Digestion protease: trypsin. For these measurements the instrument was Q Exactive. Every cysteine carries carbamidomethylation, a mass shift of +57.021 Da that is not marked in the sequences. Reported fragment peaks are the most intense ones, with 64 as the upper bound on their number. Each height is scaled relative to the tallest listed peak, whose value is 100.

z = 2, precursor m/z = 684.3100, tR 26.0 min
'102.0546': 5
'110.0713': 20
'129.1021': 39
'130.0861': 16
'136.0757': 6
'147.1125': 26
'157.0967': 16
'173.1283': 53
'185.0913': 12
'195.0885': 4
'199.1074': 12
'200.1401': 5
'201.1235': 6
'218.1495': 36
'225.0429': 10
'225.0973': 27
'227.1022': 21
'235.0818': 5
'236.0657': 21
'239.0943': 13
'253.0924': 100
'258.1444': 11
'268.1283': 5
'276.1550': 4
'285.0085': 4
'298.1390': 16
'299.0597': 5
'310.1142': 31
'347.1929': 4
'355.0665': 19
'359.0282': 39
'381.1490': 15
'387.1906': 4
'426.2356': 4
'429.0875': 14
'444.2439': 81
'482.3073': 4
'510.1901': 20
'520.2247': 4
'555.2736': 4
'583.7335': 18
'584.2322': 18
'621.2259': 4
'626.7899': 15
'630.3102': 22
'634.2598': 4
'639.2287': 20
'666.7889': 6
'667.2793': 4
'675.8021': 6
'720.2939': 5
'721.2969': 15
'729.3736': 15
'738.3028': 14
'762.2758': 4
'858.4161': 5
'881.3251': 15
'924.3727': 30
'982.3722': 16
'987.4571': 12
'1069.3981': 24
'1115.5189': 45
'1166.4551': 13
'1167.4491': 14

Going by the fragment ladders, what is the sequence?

With m/z 684.3100 and charge 2+, the precursor has a neutral mass of 1366.605 Da.

In the y series, reading runs from the C-terminus and begins at water plus a proton (19.018):
y1 147.1125: +128.0947 = K
y2 218.1495: +71.0370 = A
y3 347.1929: +129.0434 = E
y4 444.2439: +97.0510 = P
y(n) 630.3102: +186.0663 = a gap, perhaps W, or A + D, or E + G
y(n) 729.3736: +99.0634 = V
y(n) 858.4161: +129.0425 = E
y(n) 987.4571: +129.0410 = E
y(n) 1115.5189: +128.0618 = a gap, perhaps Q, or A + G
Interval from the last y ion to the full peptide (MH+): 252.09 = a gap, perhaps D + H

Take a proton (1.007) as the start and read the b series from the N-terminus:
b2 253.0924: +252.0851 = a gap, perhaps D + H
b3 310.1142: +57.0218 = G
b4 381.1490: +71.0348 = A
b5 510.1901: +129.0411 = E
b6 639.2287: +129.0386 = E
b7 738.3028: +99.0741 = V
b(n) 924.3727: +186.0699 = a gap, perhaps W, or A + D, or E + G

What the steps support is [252.0851]GAEEV[186.0699]PEAK; they leave the rest open.

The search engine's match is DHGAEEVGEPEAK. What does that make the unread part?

The gap of 252.0851 is DH, calculated 252.086.
The gap of 186.0699 is GE, calculated 186.064.
The whole peptide comes to 1366.600 Da, against 1366.605 measured.

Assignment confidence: 0.99
Peak labels: 102.05 [imm. E], 110.07 [imm. H], 129.10 [y1-H2O+], 130.09 [y1-NH3+], 147.11 [y1+], 157.10 [internal-VG], 195.09 [internal-HG], 199.11 [internal-EP-CO], 200.14 [y2-H2O+], 201.12 [y2-NH3+], 218.15 [y2+], 225.10 [a2+], 227.10 [internal-EP], 235.08 [b2-H2O+], 253.09 [b2+], 298.14 [internal-PEA], 310.11 [b3+], 347.19 [y3+], 381.15 [b4+], 426.24 [y4-H2O+], 444.24 [y4+], 510.19 [b5+], 555.27 [y5-H2O+], 621.23 [b6-H2O+], 626.79 [y12++], 630.31 [y6+], 639.23 [b6+], 675.80 [prec-NH3++], 720.29 [b7-H2O+], 729.37 [y7+], 738.30 [b7+], 858.42 [y8+], 924.37 [b9+], 987.46 [y9+], 1115.52 [y11+]